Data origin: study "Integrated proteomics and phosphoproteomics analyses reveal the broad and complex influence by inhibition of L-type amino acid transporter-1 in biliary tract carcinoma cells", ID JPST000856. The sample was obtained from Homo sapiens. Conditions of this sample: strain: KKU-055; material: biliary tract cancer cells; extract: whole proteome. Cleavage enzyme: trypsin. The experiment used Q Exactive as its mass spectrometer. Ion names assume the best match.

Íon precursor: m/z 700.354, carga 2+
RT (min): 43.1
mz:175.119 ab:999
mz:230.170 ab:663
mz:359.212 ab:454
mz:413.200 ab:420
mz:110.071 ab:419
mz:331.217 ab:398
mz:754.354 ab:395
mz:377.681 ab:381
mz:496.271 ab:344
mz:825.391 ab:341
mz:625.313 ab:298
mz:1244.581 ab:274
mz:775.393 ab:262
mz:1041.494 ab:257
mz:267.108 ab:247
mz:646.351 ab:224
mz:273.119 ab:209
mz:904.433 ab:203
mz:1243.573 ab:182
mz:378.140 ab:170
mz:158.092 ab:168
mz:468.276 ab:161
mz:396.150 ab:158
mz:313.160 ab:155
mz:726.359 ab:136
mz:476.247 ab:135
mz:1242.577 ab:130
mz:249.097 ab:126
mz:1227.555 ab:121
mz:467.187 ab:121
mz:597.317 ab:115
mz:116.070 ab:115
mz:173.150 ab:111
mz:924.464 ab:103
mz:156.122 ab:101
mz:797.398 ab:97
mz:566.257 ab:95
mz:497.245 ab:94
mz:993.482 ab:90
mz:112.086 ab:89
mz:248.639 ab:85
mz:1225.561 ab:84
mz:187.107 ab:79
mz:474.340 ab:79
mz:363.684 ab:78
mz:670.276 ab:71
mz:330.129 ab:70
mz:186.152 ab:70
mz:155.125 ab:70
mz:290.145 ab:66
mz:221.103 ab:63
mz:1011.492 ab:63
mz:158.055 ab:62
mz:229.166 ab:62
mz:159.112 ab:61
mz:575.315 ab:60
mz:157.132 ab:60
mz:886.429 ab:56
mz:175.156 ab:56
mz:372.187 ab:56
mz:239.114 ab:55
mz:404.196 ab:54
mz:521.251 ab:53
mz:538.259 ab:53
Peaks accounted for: y1 at 175.119; cleaved tag at 230.170; b1 at 359.212; b5^2+ at 413.200; immonium H at 110.071; a1 at 331.217; b4 at 754.354; b2 at 496.271; b5 at 825.391; b3 at 625.313; y7 at 775.393; y9 at 1041.494; internal-HE at 267.108; y6 at 646.351; y2-17 at 273.119; y8 at 904.433; internal-HEE-18 at 378.140; y1-17 at 158.092; a2 at 468.276; internal-HEE at 396.150; a4 at 726.359; y4 at 476.247; internal-HE-18 at 249.097; internal-HEEA at 467.187; a3 at 597.317; b6 at 924.464; a5 at 797.398; b7-18^2+ at 497.245; b7-18 at 993.482; immonium R-17 at 112.086; internal-VS at 187.107; internal-EEA at 330.129; y2 at 290.145; b7 at 1011.492; internal-VS-28 at 159.112; y5 at 575.315; y8-18 at 886.429; y3-17 at 372.187; internal-HE-28 at 239.114; b5-18^2+ at 404.196; y9^2+ at 521.251
Shortlist:
- (tmt)-EHEEAVSVDR	0.99
Chemical formula: C55[13C]4H95N16[15N]O22; Calculated monoisotopic mass: 1398.6942 Da; Backbone bonds with an ion: 9 of 9; Protein: S-methyl-5'-thioadenosine phosphorylase (MTAP, Q13126); Protein positions: 226-235; Observed mass: 1398.693 Da; Stretches of unproven order: none